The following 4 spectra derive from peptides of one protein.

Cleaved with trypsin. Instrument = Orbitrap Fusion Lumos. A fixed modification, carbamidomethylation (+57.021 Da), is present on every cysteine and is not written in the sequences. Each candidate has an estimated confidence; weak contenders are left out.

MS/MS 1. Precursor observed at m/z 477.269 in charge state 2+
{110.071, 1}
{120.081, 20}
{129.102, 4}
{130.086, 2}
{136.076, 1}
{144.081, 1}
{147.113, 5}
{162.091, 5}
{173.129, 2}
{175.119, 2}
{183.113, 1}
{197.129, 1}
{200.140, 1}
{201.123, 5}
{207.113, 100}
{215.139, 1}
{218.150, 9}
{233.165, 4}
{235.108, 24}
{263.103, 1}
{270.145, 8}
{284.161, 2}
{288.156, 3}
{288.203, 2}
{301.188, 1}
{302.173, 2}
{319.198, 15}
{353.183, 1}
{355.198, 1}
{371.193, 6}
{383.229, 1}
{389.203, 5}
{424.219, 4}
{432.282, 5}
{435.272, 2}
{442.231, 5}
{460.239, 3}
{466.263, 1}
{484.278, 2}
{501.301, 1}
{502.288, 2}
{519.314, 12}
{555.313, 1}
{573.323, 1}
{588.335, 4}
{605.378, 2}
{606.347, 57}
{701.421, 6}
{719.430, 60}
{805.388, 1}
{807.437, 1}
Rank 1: SFISSLTAK [99%]
Assigned peaks:
{110.071, 1} "unknown"
{120.081, 20} "immonium F"
{129.102, 4} "y1-H2O"
{130.086, 2} "y1-NH3"
{136.076, 1} "unknown"
{144.081, 1} "unknown"
{147.113, 5} "y1"
{162.091, 5} "unknown"
{173.129, 2} "unknown"
{175.119, 2} "unknown"
{183.113, 1} "unknown"
{197.129, 1} "internal LT-H2O"
{200.140, 1} "y2-H2O"
{201.123, 5} "y2-NH3"
{207.113, 100} "a2"
{215.139, 1} "internal LT"
{218.150, 9} "y2"
{233.165, 4} "unknown"
{235.108, 24} "b2"
{263.103, 1} "unknown"
{270.145, 8} "internal ISS-H2O"
{284.161, 2} "unknown"
{288.156, 3} "internal ISS"
{288.203, 2} "unknown"
{301.188, 1} "y3-H2O"
{302.173, 2} "y3-NH3"
{319.198, 15} "y3"
{353.183, 1} "unknown"
{355.198, 1} "unknown"
{371.193, 6} "unknown"
{383.229, 1} "unknown"
{389.203, 5} "internal SSLT"
{424.219, 4} "unknown"
{432.282, 5} "y4"
{435.272, 2} "unknown"
{442.231, 5} "unknown"
{460.239, 3} "unknown"
{466.263, 1} "unknown"
{484.278, 2} "unknown"
{501.301, 1} "y5-H2O"
{502.288, 2} "y5-NH3"
{519.314, 12} "y5"
{555.313, 1} "unknown"
{573.323, 1} "unknown"
{588.335, 4} "y6-H2O"
{605.378, 2} "unknown"
{606.347, 57} "y6"
{701.421, 6} "y7-H2O"
{719.430, 60} "y7"
{805.388, 1} "unknown"
{807.437, 1} "unknown"

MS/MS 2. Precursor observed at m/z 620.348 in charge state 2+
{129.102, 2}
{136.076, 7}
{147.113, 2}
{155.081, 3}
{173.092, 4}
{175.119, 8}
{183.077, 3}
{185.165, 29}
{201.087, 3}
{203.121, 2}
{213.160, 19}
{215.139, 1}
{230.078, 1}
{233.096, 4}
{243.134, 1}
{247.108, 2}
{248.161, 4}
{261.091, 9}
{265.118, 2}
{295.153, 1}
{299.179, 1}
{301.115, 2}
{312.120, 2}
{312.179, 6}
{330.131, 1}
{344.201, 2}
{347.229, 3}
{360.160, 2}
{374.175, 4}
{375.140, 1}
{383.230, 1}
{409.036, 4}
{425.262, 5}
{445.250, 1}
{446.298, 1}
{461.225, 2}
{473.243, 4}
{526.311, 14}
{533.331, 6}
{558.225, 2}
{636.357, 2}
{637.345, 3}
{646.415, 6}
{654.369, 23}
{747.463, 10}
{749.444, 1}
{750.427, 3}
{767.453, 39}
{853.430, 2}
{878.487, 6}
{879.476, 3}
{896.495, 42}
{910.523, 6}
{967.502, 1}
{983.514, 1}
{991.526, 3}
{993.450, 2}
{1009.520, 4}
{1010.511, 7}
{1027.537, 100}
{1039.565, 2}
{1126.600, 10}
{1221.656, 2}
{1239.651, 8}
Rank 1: LVMELQTLHR [99%]
Assigned peaks:
{129.102, 2} "unknown"
{136.076, 7} "unknown"
{147.113, 2} "unknown"
{155.081, 3} "unknown"
{173.092, 4} "unknown"
{175.119, 8} "y1"
{183.077, 3} "unknown"
{185.165, 29} "a2"
{201.087, 3} "unknown"
{203.121, 2} "unknown"
{213.160, 19} "b2"
{215.139, 1} "internal TL"
{230.078, 1} "unknown"
{233.096, 4} "internal ME-CO"
{243.134, 1} "internal EL"
{247.108, 2} "unknown"
{248.161, 4} "unknown"
{261.091, 9} "internal ME"
{265.118, 2} "unknown"
{295.153, 1} "y2-NH3"
{299.179, 1} "unknown"
{301.115, 2} "unknown"
{312.120, 2} "unknown"
{312.179, 6} "y2"
{330.131, 1} "unknown"
{344.201, 2} "b3"
{347.229, 3} "unknown"
{360.160, 2} "internal VME"
{374.175, 4} "internal MEL"
{375.140, 1} "unknown"
{383.230, 1} "unknown"
{409.036, 4} "unknown"
{425.262, 5} "y3"
{445.250, 1} "a4"
{446.298, 1} "unknown"
{461.225, 2} "unknown"
{473.243, 4} "b4"
{526.311, 14} "y4"
{533.331, 6} "unknown"
{558.225, 2} "unknown"
{636.357, 2} "y5-H2O"
{637.345, 3} "y5-NH3"
{646.415, 6} "unknown"
{654.369, 23} "y5"
{747.463, 10} "unknown"
{749.444, 1} "y6-H2O"
{750.427, 3} "y6-NH3"
{767.453, 39} "y6"
{853.430, 2} "unknown"
{878.487, 6} "y7-H2O"
{879.476, 3} "y7-NH3"
{896.495, 42} "y7"
{910.523, 6} "unknown"
{967.502, 1} "unknown"
{983.514, 1} "unknown"
{991.526, 3} "unknown"
{993.450, 2} "unknown"
{1009.520, 4} "y8-H2O"
{1010.511, 7} "y8-NH3"
{1027.537, 100} "y8"
{1039.565, 2} "unknown"
{1126.600, 10} "y9"
{1221.656, 2} "unknown"
{1239.651, 8} "unknown"
Looks chimeric with: EAEYTLSVVTK (2+, m/z 620.33): y1 147.113, b2 201.087, y2 248.161, b3 330.131, y3 347.229, y4 446.298, y5 533.331, y6 646.415, y7 747.463, y8 910.523, y9 1039.565

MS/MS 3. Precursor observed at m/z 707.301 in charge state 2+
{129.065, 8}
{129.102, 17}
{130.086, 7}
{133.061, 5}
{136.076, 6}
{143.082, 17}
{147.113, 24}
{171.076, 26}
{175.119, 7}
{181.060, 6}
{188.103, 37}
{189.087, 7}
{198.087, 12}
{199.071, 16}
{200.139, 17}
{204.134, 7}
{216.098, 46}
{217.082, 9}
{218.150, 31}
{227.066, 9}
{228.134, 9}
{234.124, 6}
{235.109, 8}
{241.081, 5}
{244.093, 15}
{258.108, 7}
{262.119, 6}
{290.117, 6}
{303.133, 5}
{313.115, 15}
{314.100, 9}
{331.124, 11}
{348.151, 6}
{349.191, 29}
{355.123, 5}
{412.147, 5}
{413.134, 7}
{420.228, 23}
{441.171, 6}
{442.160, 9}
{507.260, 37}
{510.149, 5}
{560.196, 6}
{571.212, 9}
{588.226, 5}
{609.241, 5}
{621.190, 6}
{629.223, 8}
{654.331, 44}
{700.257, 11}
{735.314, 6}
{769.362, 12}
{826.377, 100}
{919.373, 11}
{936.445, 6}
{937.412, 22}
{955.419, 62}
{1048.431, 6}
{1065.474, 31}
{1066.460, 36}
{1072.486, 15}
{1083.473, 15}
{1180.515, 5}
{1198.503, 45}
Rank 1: NTDQEGDFSAMAK [99%]
Assigned peaks:
{129.065, 8} "unknown"
{129.102, 17} "y1-H2O"
{130.086, 7} "y1-NH3"
{133.061, 5} "unknown"
{136.076, 6} "unknown"
{143.082, 17} "unknown"
{147.113, 24} "y1"
{171.076, 26} "unknown"
{175.119, 7} "unknown"
{181.060, 6} "unknown"
{188.103, 37} "a2"
{189.087, 7} "internal TD-CO"
{198.087, 12} "b2-H2O"
{199.071, 16} "b2-NH3"
{200.139, 17} "y2-H2O"
{204.134, 7} "unknown"
{216.098, 46} "b2"
{217.082, 9} "internal TD"
{218.150, 31} "y2"
{227.066, 9} "unknown"
{228.134, 9} "unknown"
{234.124, 6} "unknown"
{235.109, 8} "internal FS"
{241.081, 5} "unknown"
{244.093, 15} "internal DQ"
{258.108, 7} "internal QE"
{262.119, 6} "unknown"
{290.117, 6} "internal SAM"
{303.133, 5} "a3"
{313.115, 15} "b3-H2O"
{314.100, 9} "b3-NH3"
{331.124, 11} "b3"
{348.151, 6} "unknown"
{349.191, 29} "y3"
{355.123, 5} "unknown"
{412.147, 5} "unknown"
{413.134, 7} "unknown"
{420.228, 23} "y4"
{441.171, 6} "b4-H2O"
{442.160, 9} "b4-NH3"
{507.260, 37} "y5"
{510.149, 5} "unknown"
{560.196, 6} "unknown"
{571.212, 9} "unknown"
{588.226, 5} "b5"
{609.241, 5} "unknown"
{621.190, 6} "unknown"
{629.223, 8} "unknown"
{654.331, 44} "y6"
{700.257, 11} "unknown"
{735.314, 6} "unknown"
{769.362, 12} "y7"
{826.377, 100} "y8"
{919.373, 11} "unknown"
{936.445, 6} "unknown"
{937.412, 22} "y9-H2O"
{955.419, 62} "y9"
{1048.431, 6} "unknown"
{1065.474, 31} "y10-H2O"
{1066.460, 36} "y10-NH3"
{1072.486, 15} "unknown"
{1083.473, 15} "y10"
{1180.515, 5} "unknown"
{1198.503, 45} "y11"

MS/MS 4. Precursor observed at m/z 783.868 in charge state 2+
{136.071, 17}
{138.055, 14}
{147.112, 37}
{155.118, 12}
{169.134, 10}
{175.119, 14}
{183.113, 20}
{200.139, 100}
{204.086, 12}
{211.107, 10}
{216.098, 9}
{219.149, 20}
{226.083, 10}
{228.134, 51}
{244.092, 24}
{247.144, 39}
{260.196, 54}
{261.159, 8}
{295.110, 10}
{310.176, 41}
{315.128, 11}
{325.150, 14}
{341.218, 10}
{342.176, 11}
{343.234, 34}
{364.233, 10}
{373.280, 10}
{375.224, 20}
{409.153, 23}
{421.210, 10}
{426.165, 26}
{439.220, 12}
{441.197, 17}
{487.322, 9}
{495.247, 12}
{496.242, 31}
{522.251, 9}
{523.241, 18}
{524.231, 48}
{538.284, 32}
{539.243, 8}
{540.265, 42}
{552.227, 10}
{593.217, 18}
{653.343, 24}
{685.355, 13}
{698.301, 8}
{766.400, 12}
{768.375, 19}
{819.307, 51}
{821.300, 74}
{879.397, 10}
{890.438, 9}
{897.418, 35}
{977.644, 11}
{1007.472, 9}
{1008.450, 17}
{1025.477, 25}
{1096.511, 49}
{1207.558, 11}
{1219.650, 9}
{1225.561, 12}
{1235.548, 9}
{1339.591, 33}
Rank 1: NLNEAQEDITEYK [99%]
Assigned peaks:
{136.071, 17} "unknown"
{138.055, 14} "unknown"
{147.112, 37} "y1"
{155.118, 12} "unknown"
{169.134, 10} "unknown"
{175.119, 14} "unknown"
{183.113, 20} "unknown"
{200.139, 100} "a2"
{204.086, 12} "unknown"
{211.107, 10} "b2-NH3"
{216.098, 9} "internal NE-CO"
{219.149, 20} "unknown"
{226.083, 10} "internal NE-H2O"
{228.134, 51} "b2"
{244.092, 24} "internal NE"
{247.144, 39} "unknown"
{260.196, 54} "unknown"
{261.159, 8} "unknown"
{295.110, 10} "unknown"
{310.176, 41} "y2"
{315.128, 11} "internal NEA"
{325.150, 14} "b3-NH3"
{341.218, 10} "unknown"
{342.176, 11} "b3"
{343.234, 34} "unknown"
{364.233, 10} "unknown"
{373.280, 10} "unknown"
{375.224, 20} "unknown"
{409.153, 23} "unknown"
{421.210, 10} "y3-H2O"
{426.165, 26} "unknown"
{439.220, 12} "y3"
{441.197, 17} "unknown"
{487.322, 9} "unknown"
{495.247, 12} "unknown"
{496.242, 31} "unknown"
{522.251, 9} "y4-H2O"
{523.241, 18} "y4-NH3"
{524.231, 48} "unknown"
{538.284, 32} "unknown"
{539.243, 8} "unknown"
{540.265, 42} "y4"
{552.227, 10} "unknown"
{593.217, 18} "unknown"
{653.343, 24} "y5"
{685.355, 13} "unknown"
{698.301, 8} "unknown"
{766.400, 12} "unknown"
{768.375, 19} "y6"
{819.307, 51} "unknown"
{821.300, 74} "unknown"
{879.397, 10} "unknown"
{890.438, 9} "unknown"
{897.418, 35} "y7"
{977.644, 11} "unknown"
{1007.472, 9} "y8-H2O"
{1008.450, 17} "y8-NH3"
{1025.477, 25} "y8"
{1096.511, 49} "y9"
{1207.558, 11} "unknown"
{1219.650, 9} "unknown"
{1225.561, 12} "y10"
{1235.548, 9} "unknown"
{1339.591, 33} "y11"

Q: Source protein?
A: Cilia- and flagella-associated protein 58 central coiled coil domain-containing protein (g.34947, A0A1B6ES40, Cuerna arida).

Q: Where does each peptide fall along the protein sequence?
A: SFISSLTAK (7-15), NTDQEGDFSAMAK (163-175), LVMELQTLHR (376-385), NLNEAQEDITEYK (526-538).

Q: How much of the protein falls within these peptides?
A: Sequence coverage is 6% (45 of 736 residues).